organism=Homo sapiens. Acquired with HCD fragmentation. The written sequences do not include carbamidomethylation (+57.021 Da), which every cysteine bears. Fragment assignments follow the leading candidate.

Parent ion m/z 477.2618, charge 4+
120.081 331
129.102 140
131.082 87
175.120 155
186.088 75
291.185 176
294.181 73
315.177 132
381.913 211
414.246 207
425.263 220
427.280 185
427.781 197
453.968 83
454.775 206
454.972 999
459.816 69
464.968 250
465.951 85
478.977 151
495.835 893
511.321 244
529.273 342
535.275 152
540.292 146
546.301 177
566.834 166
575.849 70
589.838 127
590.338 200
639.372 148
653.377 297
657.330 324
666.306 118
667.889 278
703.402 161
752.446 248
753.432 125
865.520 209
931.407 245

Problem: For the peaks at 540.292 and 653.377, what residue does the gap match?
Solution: Peak-to-peak difference 113.085; matches leucine or isoleucine (L/I), residue mass 113.084.

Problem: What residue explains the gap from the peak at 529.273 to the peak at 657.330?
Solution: Taking the difference yields 128.057, in agreement with glutamine (Q), residue mass 128.059.

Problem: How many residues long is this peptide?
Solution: It contains 18 residues.

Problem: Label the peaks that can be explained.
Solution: y1+ +R 175.120; y3+ +HL 425.263; y4+ +D 540.292; y5+ +I 653.377; y6+ +V 752.446; y7+ +I 865.520; y11++ 589.838; b3+ +RSA 315.177; b4+ +V 414.246; b5+ +D 529.273; b6+ +Q 657.330; internal AGG 186.088

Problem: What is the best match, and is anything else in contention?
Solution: RSAVDQAGGAQIVIDHLR
Certainty: 0.99

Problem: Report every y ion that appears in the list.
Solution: y1, y3, y4, y5, y6, y7 and y11.

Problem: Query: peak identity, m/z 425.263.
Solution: m/z 425.263: y3+, the last 3 residues (HLR), charge 1+.

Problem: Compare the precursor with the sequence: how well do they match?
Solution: The error is 0.0 ppm relative to the theoretical m/z of 477.2618.